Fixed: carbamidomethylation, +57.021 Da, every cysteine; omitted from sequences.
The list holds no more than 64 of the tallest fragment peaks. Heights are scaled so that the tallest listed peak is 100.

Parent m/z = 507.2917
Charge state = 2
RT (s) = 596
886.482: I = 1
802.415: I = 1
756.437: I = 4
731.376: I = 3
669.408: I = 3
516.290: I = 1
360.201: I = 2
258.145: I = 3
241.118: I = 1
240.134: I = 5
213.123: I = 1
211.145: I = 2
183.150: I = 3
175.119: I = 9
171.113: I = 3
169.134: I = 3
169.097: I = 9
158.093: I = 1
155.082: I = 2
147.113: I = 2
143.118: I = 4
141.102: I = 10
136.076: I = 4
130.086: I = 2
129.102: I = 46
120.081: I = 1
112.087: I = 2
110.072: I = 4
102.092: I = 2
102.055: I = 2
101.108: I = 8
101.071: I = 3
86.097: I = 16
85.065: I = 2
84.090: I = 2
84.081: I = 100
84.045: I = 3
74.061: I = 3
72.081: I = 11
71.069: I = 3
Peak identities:
72.081	imm V
84.045	imm E-H2O
84.081	imm K-NH3
86.097	imm L/I
101.108	a1
102.055	imm E
112.087	imm R-NH3
158.093	y1-NH3
175.119	y1
240.134	b2-H2O
241.118	b2-NH3
258.145	b2
360.201	y3
669.408	y6
756.437	y7
Proposed peptide: KESPVLNAR 98%
Chemical formula: C43H76N14O14
Theoretical neutral mass: 1012.5665 Da
Precursor mass error: +2.3 ppm
Explained intensity: 60%
Cleavages seen: 4 of 8
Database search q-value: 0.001
Protein match: NADH-quinone oxidoreductase (LMG27198_15030, A0A9W6LRK9)
Residues: 386-394
Precursor neutral mass: 1012.569 Da

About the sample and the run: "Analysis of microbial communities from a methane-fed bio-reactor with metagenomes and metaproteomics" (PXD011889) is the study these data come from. The peptides come from proteins digested with trypsin. MS instrument: Q Exactive Plus | fragmentation: HCD.